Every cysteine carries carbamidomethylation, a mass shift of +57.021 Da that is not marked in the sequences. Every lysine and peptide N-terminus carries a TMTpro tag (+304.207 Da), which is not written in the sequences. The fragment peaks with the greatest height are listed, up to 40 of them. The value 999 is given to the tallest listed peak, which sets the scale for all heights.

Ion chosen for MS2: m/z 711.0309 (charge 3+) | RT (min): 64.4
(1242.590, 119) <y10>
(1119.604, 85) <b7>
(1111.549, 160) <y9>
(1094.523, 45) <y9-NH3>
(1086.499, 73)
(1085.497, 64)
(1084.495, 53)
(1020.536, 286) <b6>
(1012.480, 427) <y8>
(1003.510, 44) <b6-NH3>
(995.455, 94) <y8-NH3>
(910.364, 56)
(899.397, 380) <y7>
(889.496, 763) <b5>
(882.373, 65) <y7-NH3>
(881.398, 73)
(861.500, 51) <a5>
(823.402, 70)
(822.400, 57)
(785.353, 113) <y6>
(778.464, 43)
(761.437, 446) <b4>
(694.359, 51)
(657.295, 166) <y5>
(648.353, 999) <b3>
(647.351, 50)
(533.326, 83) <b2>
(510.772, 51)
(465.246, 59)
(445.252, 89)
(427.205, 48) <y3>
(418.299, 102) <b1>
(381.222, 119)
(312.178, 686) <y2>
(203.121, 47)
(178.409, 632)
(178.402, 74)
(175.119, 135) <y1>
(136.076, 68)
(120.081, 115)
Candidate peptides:
1. IDDLQMVLNQTEDHR (99%)
Mods: only the fixed ones | Monoisotopic mass: 2130.0700 Da | Mass error: +0.4 ppm | Explained intensity: 74% | Measured neutral mass: 2130.071 Da | Order not shown by the fragments: T11-E12

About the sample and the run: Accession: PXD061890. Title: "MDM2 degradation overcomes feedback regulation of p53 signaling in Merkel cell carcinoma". Material from Homo sapiens was analysed. The peptides result from digestion with trypsin. The spectra come from Orbitrap Fusion Lumos, and fragmentation was by HCD.